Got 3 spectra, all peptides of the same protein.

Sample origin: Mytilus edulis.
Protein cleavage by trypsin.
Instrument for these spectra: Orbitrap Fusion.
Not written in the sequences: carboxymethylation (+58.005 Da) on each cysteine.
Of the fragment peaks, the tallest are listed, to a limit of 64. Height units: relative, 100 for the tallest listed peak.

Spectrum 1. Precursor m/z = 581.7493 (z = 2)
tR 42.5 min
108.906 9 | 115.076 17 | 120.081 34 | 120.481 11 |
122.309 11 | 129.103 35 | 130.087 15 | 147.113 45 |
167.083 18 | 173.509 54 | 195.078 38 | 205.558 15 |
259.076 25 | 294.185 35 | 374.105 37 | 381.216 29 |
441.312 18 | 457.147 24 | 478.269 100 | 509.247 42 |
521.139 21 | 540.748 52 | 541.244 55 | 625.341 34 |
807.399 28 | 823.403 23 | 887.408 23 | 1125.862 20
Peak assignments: immonium F 120.081 | y1-H2O 129.103 | y1-NH3 130.087 | y1 147.113 | b2-NH3 259.076 | y2 294.185 | b3-NH3 374.105 | y3 381.216 | y4 478.269 | b4-NH3 521.139 | y5 625.341 | y7-CH4SO 823.403 | y7 887.408
Peptide: QM[Oxidation]DM[Oxidation]FPSFK (99%)

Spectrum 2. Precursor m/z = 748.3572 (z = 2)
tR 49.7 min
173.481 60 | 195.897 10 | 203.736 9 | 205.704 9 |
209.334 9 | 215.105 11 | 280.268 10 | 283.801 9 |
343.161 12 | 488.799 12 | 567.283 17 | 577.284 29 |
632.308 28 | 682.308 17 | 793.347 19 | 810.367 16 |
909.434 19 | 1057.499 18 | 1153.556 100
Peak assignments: b2 215.105 | b3 343.161 | y5 567.283 | y10²⁺ 577.284 | y11-H2O²⁺ 632.308 | y6 682.308 | y7-NH3 793.347 | y7 810.367 | y8 909.434 | y10 1153.556
Peptide: VDQPFVQDFTGDK (99%)

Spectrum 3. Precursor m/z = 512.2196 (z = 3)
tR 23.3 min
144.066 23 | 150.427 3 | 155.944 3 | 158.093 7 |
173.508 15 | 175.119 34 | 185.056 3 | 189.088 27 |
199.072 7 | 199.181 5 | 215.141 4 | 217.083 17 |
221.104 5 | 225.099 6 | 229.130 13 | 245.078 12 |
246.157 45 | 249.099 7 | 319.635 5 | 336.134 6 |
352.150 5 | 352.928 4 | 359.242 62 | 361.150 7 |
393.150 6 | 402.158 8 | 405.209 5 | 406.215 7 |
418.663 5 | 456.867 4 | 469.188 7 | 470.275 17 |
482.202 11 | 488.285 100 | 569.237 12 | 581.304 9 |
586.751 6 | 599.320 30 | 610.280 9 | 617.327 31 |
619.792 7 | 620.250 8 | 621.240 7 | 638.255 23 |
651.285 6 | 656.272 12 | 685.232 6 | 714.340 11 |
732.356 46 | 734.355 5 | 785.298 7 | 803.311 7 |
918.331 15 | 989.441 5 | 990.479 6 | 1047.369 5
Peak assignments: y1-NH3 158.093 | y1 175.119 | a2 189.088 | b2-H2O 199.072 | b2 217.083 | int HS 225.099 | y2-NH3 229.130 | int DE 245.078 | y2 246.157 | b6-H2O²⁺ 319.635 | y3 359.242 | b7-H2O²⁺ 393.150 | b7²⁺ 402.158 | y4-H2O 470.275 | b4 482.202 | y4 488.285 | b5 569.237 | y10-H2O²⁺ 586.751 | y5-H2O 599.320 | y5 617.327 | b6-H2O 638.255 | y11-NH3²⁺ 651.285 | b6 656.272 | y6-H2O 714.340 | y6 732.356 | b7-H2O 785.298 | b7 803.311 | b8 918.331 | b9 1047.369
Peptide: DTQHSSM[Oxidation]DEEIAR (99%)

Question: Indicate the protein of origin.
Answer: SHSP domain-containing protein (MEDL_53683, A0A8S3UD50).

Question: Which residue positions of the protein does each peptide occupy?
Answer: QMDMFPSFK (28-36), DTQHSSMDEEIAR (46-58), VDQPFVQDFTGDK (75-87).

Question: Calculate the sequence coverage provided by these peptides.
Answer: Coverage = 35/181 residues = 19%.